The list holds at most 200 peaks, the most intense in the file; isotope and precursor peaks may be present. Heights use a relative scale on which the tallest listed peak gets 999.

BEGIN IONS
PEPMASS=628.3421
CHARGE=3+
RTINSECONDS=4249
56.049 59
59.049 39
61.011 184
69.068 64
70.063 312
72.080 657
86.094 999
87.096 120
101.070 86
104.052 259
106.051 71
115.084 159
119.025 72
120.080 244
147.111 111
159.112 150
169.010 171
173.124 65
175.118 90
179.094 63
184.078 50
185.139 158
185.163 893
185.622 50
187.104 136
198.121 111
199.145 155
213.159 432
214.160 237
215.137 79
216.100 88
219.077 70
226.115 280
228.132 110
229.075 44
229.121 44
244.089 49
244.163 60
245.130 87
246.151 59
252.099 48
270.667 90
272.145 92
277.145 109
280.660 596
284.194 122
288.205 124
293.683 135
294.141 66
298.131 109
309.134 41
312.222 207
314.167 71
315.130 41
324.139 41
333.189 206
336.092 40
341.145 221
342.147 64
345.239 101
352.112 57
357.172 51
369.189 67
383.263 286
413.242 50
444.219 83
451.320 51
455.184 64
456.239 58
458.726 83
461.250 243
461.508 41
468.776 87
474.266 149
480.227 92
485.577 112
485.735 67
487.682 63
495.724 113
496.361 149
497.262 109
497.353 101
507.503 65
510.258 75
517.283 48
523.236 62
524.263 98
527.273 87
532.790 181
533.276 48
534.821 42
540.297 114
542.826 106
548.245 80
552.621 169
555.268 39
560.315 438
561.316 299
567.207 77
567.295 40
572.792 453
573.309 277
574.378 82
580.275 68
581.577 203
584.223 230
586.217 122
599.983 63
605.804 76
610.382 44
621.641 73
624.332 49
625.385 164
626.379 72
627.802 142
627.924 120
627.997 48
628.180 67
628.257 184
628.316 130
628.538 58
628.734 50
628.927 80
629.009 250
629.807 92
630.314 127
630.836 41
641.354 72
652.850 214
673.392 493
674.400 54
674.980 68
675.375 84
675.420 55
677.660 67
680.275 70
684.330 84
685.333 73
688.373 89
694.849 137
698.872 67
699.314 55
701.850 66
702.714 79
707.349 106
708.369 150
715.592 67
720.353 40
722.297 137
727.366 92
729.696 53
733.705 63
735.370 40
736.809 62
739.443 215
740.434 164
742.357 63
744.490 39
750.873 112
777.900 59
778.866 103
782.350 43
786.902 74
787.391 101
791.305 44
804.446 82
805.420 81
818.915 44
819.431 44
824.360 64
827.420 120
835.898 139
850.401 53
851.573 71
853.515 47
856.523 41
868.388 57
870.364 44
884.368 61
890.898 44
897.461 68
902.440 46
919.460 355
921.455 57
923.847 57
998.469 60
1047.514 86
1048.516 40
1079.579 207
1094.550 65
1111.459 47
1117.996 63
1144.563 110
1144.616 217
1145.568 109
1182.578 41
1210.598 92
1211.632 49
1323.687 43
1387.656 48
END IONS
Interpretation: VIVAIENPQDMIVQSAR
Estimated confidence: 99%
Close rivals: none close
Modified residues: none
Calculated monoisotopic mass: 1881.9982 Da
Mass error: +3.3 ppm
Backbone bonds with an ion: 15 of 16
Source protein: Small ribosomal subunit protein uS2 (L484_020343, W9RN56)
Matched peaks: 175.118 = y1, 246.151 = y2, 333.189 = y3, 461.250 = y4, 560.315 = y5, 280.660 = y5++, 673.392 = y6, 804.446 = y7, 919.460 = y8, 1047.514 = y9, 524.263 = y9++, 1144.563 = y10, 572.792 = y10++, 1387.656 = y12, 750.873 = y13++, 213.159 = b2, 312.222 = b3, 383.263 = b4, 625.385 = b6, 739.443 = b7, 1079.579 = b10, 1210.598 = b11, 1323.687 = b12, 444.219 = y4-NH3, 272.145 = y5-NH3++, 902.440 = y8-NH3, 742.357 = y13-NH3++, 827.420 = y15-NH3++, 185.163 = a2, 228.132 = int. VQ, 244.089 = int. EN, 245.130 = int. MI, 284.194 = int. IVA, 314.167 = int. AIE, 341.145 = int. ENP, 357.172 = int. IEN, 455.184 = int. NPQD, 684.330 = int. PQDMIV, 70.063 = immonium P, 72.080 = immonium V, 86.094 = immonium L/I, 101.070 = immonium Q, 104.052 = immonium M, 342.147 = int. ENP 13C, 561.316 = y5 13C, 674.400 = y6 13C, 685.333 = int. PQDMIV 13C, 1048.516 = y9 13C, 1145.568 = y10 13C

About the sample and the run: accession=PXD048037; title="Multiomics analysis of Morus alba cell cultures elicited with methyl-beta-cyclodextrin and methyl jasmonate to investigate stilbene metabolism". Source species: Morus alba. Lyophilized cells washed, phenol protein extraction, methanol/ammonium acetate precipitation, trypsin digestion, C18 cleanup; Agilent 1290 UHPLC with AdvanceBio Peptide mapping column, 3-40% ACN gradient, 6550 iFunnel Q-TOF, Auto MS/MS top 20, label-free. The sample: material: suspension culture cells; extract: total protein, phenol extraction, tryptic digest. Enzyme: trypsin. MS2 spectra: CID, acquired on 6550 iFunnel Q-TOF LC/MS.